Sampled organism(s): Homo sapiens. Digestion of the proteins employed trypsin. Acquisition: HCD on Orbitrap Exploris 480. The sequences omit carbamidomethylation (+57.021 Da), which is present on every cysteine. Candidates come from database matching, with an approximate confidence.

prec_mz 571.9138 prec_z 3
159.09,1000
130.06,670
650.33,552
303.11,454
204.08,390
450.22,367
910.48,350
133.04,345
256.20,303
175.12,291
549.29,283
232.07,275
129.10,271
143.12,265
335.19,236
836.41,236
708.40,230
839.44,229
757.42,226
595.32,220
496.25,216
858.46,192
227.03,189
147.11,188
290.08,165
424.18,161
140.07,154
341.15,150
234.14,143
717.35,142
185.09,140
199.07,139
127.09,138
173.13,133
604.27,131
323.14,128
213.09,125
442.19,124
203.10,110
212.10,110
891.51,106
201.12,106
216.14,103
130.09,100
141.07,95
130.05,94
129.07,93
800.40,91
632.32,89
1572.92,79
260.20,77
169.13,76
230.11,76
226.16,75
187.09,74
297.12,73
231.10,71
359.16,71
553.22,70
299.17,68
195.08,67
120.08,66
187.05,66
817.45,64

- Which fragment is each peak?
  y1+ at 147.11; y2+ at 234.14; y3+ at 335.19; y4+ at 450.22; y5+ at 549.29; y6+ at 650.33; y7+ at 836.41; b2+ at 231.10; b3+ at 359.16; y1-H2O+ at 129.10; y1-NH3+ at 130.09; y2-H2O+ at 216.14; y6-H2O+ at 632.32; b2-H2O+ at 213.09; b3-H2O+ at 341.15; b4-H2O+ at 442.19; a2+ at 203.10; immonium C(cam) at 133.04; immonium W at 159.09

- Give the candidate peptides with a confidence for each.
  ETQTECEWTVDTSK
Certainty: 0.99
Probably mixed in: CAAMLVYGTR/2 at m/z 571.28, with y1+ at 175.12; b2+ at 232.07; b3+ at 303.11; y4+ at 496.25; y5+ at 595.32; y6+ at 708.40; y7+ at 839.44; y8+ at 910.48